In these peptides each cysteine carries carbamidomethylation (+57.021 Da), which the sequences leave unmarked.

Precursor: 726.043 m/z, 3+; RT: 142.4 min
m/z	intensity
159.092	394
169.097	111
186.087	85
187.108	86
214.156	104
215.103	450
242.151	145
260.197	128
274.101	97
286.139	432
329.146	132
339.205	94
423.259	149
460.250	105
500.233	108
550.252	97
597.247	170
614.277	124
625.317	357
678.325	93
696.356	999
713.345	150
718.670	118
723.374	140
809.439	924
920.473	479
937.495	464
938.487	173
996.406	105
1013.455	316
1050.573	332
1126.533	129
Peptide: VDAVDNVNADLLQIASDYLK (confidence 99%)
Modifications: none; Formula: C95H154N24O34; Calculated mass: 2175.1059 Da; Intensity explained: 83%; Bond coverage: 13 of 19; Species: Streptococcus mutans; Measured neutral mass: 2175.107 Da; Stretches of unproven order: V1-D2, V4-D5, N8-D10, S16-D17, L19-K20
Identified fragments:
159.092	394	n/a
169.097	111	n/a
186.087	85	NA internal
187.108	86	a2+
214.156	104	LQ-CO internal
215.103	450	b2+
242.151	145	LQ internal
260.197	128	y2+
274.101	97	ASD internal
286.139	432	b3+
329.146	132	VDN internal
339.205	94	n/a
423.259	149	y3+
460.250	105	y8-H2O++
500.233	108	b5+
550.252	97	n/a
597.247	170	b6-NH3+
614.277	124	b6+
625.317	357	y5+
678.325	93	n/a
696.356	999	y6+
713.345	150	b7+
718.670	118	n/a
723.374	140	n/a
809.439	924	y7+
920.473	479	y8-NH3+
937.495	464	y8+
938.487	173	n/a
996.406	105	n/a
1013.455	316	b10+
1050.573	332	y9+
1126.533	129	b11+

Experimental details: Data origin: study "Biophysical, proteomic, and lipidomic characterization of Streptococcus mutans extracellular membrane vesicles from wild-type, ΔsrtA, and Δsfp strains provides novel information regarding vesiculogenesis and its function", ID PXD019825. Organism of origin: Streptococcus mutans serotype C. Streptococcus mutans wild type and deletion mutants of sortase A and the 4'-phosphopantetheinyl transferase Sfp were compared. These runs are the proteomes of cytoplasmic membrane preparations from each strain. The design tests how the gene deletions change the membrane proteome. Experimental condition: material: cytoplasmic membrane; medium: Terleckyj defined medium; genotype: sfp deletion. Proteins were proteolysed with trypsin. Data were collected on Q Exactive HF.